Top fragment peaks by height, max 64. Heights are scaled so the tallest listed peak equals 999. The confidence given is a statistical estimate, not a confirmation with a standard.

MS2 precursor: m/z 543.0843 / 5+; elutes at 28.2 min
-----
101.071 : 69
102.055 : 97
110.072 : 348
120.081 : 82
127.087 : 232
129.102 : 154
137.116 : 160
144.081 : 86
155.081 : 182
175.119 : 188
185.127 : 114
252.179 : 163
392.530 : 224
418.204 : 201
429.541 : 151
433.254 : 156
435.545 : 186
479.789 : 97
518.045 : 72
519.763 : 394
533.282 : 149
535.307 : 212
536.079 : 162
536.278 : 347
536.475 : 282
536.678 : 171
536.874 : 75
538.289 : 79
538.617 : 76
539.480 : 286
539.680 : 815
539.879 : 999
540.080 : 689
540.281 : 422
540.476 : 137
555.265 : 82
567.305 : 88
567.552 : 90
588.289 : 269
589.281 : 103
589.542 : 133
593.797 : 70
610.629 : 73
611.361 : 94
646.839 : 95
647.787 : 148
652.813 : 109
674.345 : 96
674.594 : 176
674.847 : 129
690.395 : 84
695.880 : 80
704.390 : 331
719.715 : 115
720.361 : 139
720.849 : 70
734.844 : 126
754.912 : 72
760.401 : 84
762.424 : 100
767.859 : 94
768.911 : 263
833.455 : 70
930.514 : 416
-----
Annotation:
101.07  a1
102.06  E immonium
110.07  H immonium
175.12  y1
392.53  y9+++
418.20  y3
433.25  b7++
435.55  y10+++
519.76  y8++
539.48  parent-H2O^5
539.68  parent-NH3^5
539.88  parent-NH3^5 isotope
540.08  parent-NH3^5 2nd isotope
540.28  parent-NH3^5 3rd isotope
555.27  y4
588.29  y9++
652.81  y10++
695.88  b12-NH3++
704.39  b12++
719.72  b18+++
760.40  b13-NH3++
767.86  y12++
768.91  b13++
Putative peptide: QLVPRRDQALTEEHARQQHNER, probability 0.90
Formula: C111H183N43O37
Mass error: +3.4 ppm
Explained intensity: 54%
Source protein: Alpha-actinin-1 (ACTN1, P12814)
Taxon: Homo sapiens

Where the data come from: organism=Homo sapiens. Sample conditions: material: prostate tissue, FFPE radical prostatectomy; extract: whole cell protein extract, FASP digest; method: super-SILAC spike-in, SAX fractionation, Q Exactive. The protease here was trypsin. Spectra were acquired by HCD fragmentation.